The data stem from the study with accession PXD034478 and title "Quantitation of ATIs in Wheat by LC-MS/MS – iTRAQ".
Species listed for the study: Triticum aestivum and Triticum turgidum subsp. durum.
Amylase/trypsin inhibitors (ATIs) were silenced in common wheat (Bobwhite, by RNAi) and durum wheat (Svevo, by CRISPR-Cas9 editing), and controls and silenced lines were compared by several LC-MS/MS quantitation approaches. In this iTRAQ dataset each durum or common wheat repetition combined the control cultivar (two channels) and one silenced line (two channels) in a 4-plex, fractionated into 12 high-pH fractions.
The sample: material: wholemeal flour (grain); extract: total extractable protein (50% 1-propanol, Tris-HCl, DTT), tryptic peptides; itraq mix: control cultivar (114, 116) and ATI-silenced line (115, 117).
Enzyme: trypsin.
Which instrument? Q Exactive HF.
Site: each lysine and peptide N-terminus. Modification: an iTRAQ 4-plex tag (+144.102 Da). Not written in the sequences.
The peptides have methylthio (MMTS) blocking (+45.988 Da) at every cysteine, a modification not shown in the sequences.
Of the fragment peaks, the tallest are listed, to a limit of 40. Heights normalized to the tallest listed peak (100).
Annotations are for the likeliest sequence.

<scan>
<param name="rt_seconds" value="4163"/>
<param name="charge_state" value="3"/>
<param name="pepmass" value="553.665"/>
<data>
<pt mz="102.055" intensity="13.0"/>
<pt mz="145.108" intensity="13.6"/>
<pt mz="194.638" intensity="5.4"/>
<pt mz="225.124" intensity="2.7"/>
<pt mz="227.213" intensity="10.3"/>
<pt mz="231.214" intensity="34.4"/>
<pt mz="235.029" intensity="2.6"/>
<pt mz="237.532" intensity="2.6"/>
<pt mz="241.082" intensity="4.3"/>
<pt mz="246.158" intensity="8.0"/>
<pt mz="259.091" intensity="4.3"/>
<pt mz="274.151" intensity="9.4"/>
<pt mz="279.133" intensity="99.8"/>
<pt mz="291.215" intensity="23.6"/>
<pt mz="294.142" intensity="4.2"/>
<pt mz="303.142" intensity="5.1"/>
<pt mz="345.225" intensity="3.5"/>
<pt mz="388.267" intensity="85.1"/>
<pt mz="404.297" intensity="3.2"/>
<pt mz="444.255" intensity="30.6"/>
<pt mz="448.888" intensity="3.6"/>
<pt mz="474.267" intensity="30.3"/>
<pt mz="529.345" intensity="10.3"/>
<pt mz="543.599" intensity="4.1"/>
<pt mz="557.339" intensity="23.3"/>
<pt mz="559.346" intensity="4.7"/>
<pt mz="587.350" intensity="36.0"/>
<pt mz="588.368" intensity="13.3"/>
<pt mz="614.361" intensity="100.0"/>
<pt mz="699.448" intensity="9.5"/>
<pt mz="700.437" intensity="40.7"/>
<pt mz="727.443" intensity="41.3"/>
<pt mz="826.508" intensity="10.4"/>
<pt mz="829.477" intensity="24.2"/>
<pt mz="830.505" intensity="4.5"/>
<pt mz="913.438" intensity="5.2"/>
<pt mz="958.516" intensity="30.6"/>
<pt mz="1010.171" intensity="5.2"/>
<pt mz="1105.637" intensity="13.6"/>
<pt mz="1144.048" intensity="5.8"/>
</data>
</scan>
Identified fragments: 291.215 y1 +K, 388.267 y2 +P, 194.638 y2 2+, 830.505 y6, 246.158 b1 +T, 345.225 b2 +V, 474.267 b3 +E, 587.350 b4 +L, 700.437 b5 +L, 829.477 b6 +E, 958.516 b7 +E, 102.055 imm(E), 145.108 whole tag
Proposed peptides: {"TVELLEELSLPK": "high, 99%"}
PTMs: only the fixed ones; Molecular formula: C70[13C]6H131N15[15N]2O23; Calculated monoisotopic mass: 1657.9746 Da; Matched intensity: 41%; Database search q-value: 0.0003; Organism: Triticum turgidum; Precursor neutral mass: 1657.973 Da; Residues whose order the peaks leave open: L8-L10